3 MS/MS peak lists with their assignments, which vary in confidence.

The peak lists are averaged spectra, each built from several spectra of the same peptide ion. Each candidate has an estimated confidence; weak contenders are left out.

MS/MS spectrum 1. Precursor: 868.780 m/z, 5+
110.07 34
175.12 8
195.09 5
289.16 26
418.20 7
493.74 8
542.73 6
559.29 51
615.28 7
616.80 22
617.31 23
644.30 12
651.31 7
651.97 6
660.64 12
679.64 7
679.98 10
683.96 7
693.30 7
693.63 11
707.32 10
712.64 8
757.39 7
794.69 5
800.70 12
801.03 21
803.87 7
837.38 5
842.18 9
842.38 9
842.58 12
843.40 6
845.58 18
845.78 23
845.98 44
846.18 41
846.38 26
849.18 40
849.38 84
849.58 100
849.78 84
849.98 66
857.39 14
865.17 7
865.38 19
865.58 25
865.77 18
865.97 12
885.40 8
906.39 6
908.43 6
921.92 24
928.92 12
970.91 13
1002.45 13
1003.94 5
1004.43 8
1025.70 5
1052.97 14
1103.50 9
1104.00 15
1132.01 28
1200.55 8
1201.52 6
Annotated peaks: 175.12 = y1, 289.16 = y2, 418.20 = y3, 644.30 = y5, 757.39 = y6, 559.29 = y9++, 616.80 = y10++, 803.87 = y13++, 885.40 = y14++, 928.92 = y15++, 1002.45 = y16++, 1052.97 = y17++, 1103.50 = y18++, 1132.01 = y19++, 1200.55 = y20++, 800.70 = y20+++, 542.73 = b7++, 707.32 = b10++, 906.39 = b14++, 970.91 = b15++, 693.30 = b16+++, 493.74 = b7-H3PO4++, 857.39 = b14-H3PO4++, 921.92 = b15-H3PO4++, 849.18 = prec-H3PO4^5, 865.17 = prec-H2O^5, 865.38 = prec-NH3^5, 110.07 = imm H, 617.31 = y10++ isotope, 693.63 = b16+++ isotope, 801.03 = y20+++ isotope, 849.38 = prec-H3PO4^5 isotope, 849.58 = prec-H3PO4^5 2nd isotope, 849.78 = prec-H3PO4^5 3rd isotope, 865.58 = prec-NH3^5 isotope, 865.77 = prec-NH3^5 2nd isotope, 865.97 = prec-NH3^5 3rd isotope, 1104.00 = y18++ isotope
Sequences that fit:
  [+144.1021]-S[+79.9663]SEERRDSIESSSHEHGTTFSYVC[+57.0215]DDGFRIPEENR (confidence 60%)
  [+144.1021]-SS[+79.9663]EERRDSIESSSHEHGTTFSYVC[+57.0215]DDGFRIPEENR (confidence 35%)

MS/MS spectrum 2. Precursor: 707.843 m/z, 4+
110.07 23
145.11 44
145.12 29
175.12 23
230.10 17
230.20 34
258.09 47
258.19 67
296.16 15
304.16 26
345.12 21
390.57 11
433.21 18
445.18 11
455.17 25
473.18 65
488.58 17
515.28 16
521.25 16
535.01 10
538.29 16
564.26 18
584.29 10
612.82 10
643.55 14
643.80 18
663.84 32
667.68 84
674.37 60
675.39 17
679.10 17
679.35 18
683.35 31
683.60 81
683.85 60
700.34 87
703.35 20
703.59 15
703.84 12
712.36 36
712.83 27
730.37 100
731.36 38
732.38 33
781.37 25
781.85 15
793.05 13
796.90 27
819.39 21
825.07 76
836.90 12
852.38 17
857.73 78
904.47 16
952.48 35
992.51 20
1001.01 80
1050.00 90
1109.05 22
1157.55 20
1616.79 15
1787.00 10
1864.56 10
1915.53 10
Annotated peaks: 175.12 = y1, 304.16 = y2, 433.21 = y3, 712.83 = y12++, 781.37 = y13++, 521.25 = y13+++, 564.26 = y14+++, 1050.00 = y18++, 700.34 = y18+++, 1157.55 = y20++, 857.73 = y22+++, 643.55 = y22++++, 258.19 = b1, 515.28 = b3, 730.37 = b5, 731.36 = b12++, 663.84 = y12-H3PO4++, 703.84 = y12-H2O++, 732.38 = y13-H3PO4++, 796.90 = y14-H3PO4++, 952.48 = y17-H3PO4++, 1001.01 = y18-H3PO4++, 584.29 = b4-H2O, 712.36 = b5-H2O, 230.20 = a1, 683.35 = prec-H3PO4++++, 703.35 = prec-H2O++++, 703.59 = prec-NH3++++, 230.10 = internal PC[+57.0215]-CO, 258.09 = internal PC[+57.0215], 296.16 = internal PPT, 345.12 = internal PC[+57.0215]S, 473.18 = internal PC[+57.0215]SQ, 538.29 = internal PPTIE, 110.07 = imm H, 145.11 = tag ion, 643.80 = y22++++ isotope, 683.60 = prec-H3PO4++++ isotope, 683.85 = prec-H3PO4++++ 2nd isotope
Sequences that fit:
  [+144.1021]-IPC[+57.0215]SQPPTIEHGSINLPRSS[+79.9663]EER (confidence 50%)
  [+144.1021]-IPC[+57.0215]SQPPTIEHGSINLPRS[+79.9663]SEER (confidence 30%)
  [+144.1021]-IPC[+57.0215]SQPPTIEHGS[+79.9663]INLPRSSEER (confidence 15%)

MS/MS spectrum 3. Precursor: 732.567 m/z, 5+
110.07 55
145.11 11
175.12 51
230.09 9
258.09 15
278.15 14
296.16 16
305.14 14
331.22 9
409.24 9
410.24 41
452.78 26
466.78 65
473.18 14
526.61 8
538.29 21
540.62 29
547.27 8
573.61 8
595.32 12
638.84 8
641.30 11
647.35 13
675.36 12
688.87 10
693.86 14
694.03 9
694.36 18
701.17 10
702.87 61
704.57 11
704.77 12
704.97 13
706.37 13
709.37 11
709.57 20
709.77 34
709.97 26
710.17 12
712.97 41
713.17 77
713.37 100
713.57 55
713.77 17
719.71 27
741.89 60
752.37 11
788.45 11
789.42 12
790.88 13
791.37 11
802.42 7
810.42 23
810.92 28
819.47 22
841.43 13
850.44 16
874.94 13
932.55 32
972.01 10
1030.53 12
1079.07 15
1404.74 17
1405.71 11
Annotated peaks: 175.12 = y1, 331.22 = y2, 790.88 = y13++, 752.37 = y19+++, 305.14 = b1, 547.27 = b3, 819.47 = b4, 410.24 = b4++, 932.55 = b5, 466.78 = b5++, 595.32 = b7++, 638.84 = b8++, 1404.74 = b9, 702.87 = b9++, 850.44 = b12++, 741.89 = y13-H3PO4++, 810.42 = y14-H3PO4++, 874.94 = y15-H3PO4++, 1030.53 = y18-H3PO4++, 1079.07 = y19-H3PO4++, 693.86 = b9-H2O++, 841.43 = b12-H2O++, 712.97 = prec-H3PO4^5, 230.09 = internal PC[+57.0215]-CO, 258.09 = internal PC[+57.0215], 278.15 = internal PPT-H2O, 296.16 = internal PPT, 409.24 = internal PPTI, 473.18 = internal PC[+57.0215]SQ, 538.29 = internal PPTIE, 675.36 = internal PPTIEH, 110.07 = imm H, 145.11 = tag ion, 694.36 = b9-H2O++ isotope, 713.17 = prec-H3PO4^5 isotope, 713.37 = prec-H3PO4^5 2nd isotope, 713.57 = prec-H3PO4^5 3rd isotope, 810.92 = y14-H3PO4++ isotope
Sequences that fit:
  [+144.1021]-C[+57.0215]IEK[+144.1021]IPC[+57.0215]SQPPTIEHGSINLPRS[+79.9663]SEERR (confidence 35%)
  [+144.1021]-C[+57.0215]IEK[+144.1021]IPC[+57.0215]SQPPTIEHGSINLPRSS[+79.9663]EERR (confidence 35%)
  [+144.1021]-C[+57.0215]IEK[+144.1021]IPC[+57.0215]SQPPTIEHGS[+79.9663]INLPRSSEERR (confidence 25%)

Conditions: Organism: Mus musculus. Fragment ions were generated by HCD.